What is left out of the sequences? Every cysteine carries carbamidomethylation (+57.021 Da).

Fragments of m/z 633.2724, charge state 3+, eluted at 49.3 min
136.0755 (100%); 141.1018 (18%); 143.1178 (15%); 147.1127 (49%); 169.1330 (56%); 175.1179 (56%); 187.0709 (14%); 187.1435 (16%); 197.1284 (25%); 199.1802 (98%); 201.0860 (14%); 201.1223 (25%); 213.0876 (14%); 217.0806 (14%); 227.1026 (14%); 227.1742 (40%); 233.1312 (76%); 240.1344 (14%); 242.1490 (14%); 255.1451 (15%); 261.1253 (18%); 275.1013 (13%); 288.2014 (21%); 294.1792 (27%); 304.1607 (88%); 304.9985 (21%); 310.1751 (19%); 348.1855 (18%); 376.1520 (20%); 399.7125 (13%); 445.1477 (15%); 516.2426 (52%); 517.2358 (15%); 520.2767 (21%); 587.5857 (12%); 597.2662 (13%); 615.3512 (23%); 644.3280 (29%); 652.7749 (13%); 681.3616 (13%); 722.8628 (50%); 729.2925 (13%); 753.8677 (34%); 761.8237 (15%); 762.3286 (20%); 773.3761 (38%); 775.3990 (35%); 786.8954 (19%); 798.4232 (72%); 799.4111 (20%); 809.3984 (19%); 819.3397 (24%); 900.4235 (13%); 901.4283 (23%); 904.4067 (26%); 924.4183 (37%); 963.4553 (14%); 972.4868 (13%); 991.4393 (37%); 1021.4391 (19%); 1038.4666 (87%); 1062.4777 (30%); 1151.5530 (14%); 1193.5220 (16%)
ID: M[Oxidation]LDAEEMASMEKPDER
Reliability: 0.99
PTMs: oxidation on M1
Calculated monoisotopic mass: 1896.7904 Da
Explained intensity: 32%
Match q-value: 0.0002
Measured neutral mass: 1896.795 Da
Residues whose order the peaks leave open: M1-L2, A4-E6, P13-D14
Peak identities:
304.1607 → y2
233.1312 → a2
175.1179 → y1
516.2426 → y4
773.3761 → y6
991.4393 → y8
1062.4777 → y9
644.3280 → y5
904.4067 → y7
197.1284 → b2-CH4SO
819.3397 → y14++
376.1520 → b3
762.3286 → y13++ M+1
261.1253 → b2
1193.5220 → y10
761.8237 → y13++
597.2662 → y10++
652.7749 → y11-H2O++

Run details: Protein cleavage by trypsin. Spectra were acquired by HCD fragmentation; the instrument was Q Exactive HF-X.